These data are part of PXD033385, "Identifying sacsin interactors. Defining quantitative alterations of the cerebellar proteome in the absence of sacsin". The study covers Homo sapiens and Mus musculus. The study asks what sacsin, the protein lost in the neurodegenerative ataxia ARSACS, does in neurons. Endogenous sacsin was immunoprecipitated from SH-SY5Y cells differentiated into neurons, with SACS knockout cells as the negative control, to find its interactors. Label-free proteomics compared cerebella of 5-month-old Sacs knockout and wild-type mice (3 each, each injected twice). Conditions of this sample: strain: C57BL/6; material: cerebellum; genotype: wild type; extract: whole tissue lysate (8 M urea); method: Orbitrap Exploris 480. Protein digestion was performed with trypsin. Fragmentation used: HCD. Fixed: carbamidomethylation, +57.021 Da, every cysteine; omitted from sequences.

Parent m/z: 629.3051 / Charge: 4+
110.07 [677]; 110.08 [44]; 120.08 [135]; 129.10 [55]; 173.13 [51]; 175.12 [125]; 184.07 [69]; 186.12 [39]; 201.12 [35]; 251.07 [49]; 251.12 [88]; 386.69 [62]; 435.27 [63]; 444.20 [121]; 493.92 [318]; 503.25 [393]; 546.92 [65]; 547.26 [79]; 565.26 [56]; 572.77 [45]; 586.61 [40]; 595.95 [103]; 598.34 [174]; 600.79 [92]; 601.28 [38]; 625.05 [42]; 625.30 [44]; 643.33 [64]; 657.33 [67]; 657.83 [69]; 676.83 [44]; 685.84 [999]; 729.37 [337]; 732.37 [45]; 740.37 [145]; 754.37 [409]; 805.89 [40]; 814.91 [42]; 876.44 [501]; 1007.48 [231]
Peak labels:
H immonium	110.07
F immonium	120.08
y1	175.12
b4++	251.12
b6++	386.69
y3	435.27
b7++	444.20
b13+++	503.25
b14+++	546.92
b9++	565.26
y8++	572.77
b15+++	595.95
y4	598.34
b10++	600.79
y9++	601.28
precursor-NH3++++	625.05
precursor-NH3++++ isotope	625.30
b5	657.33
y10++	657.83
b12-H2O++	676.83
b12++	685.84
y5	729.37
b13++	754.37
y13-NH3++	805.89
y6	876.44
y7	1007.48
Ranking:
1) EQSRRDDLEALGHMFMYFLR | 0.99
Molecular formula: C110H168N32O32S2 | Calculated mass: 2513.1944 Da | Share of listed intensity explained: 82% | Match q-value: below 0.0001 | Observed mass: 2513.191 Da | Order not shown by the fragments: E1-R4, L8-E9, F18-L19